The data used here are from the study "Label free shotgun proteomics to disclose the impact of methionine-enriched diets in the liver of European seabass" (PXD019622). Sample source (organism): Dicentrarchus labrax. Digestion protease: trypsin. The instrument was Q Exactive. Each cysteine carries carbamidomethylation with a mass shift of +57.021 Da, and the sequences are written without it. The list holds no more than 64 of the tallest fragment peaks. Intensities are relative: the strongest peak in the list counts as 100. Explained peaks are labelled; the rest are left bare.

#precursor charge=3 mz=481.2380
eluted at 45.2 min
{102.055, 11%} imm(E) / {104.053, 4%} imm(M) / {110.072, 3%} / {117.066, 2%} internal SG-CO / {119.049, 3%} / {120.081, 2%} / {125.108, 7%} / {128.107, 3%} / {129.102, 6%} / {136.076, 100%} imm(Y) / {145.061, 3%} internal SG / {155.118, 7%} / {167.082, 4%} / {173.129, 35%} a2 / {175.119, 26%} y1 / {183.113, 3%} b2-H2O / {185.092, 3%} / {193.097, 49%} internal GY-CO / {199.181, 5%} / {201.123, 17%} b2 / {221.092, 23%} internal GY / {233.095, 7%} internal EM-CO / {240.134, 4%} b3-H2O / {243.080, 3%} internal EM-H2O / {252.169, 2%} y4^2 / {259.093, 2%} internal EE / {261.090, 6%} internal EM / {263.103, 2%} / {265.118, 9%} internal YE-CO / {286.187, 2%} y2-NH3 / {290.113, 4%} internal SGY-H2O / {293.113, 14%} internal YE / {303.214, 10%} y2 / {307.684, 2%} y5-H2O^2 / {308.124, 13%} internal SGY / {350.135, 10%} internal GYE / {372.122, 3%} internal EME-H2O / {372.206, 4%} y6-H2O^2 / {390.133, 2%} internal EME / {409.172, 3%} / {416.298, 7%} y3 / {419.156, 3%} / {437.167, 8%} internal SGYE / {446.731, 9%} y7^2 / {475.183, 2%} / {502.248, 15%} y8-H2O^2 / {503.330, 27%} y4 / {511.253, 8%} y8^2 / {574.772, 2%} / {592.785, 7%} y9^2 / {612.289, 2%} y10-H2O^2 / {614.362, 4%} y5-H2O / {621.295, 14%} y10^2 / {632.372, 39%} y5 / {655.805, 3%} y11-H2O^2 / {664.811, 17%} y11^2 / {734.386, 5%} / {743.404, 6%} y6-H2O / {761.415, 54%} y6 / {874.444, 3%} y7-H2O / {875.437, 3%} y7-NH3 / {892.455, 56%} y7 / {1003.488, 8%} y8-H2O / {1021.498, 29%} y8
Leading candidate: LSGYEMEESIKR
Certainty: near certain
Mods: none; Elemental formula: C61H100N16O22S; Calculated mass: 1440.6919 Da; Taxon: Dicentrarchus labrax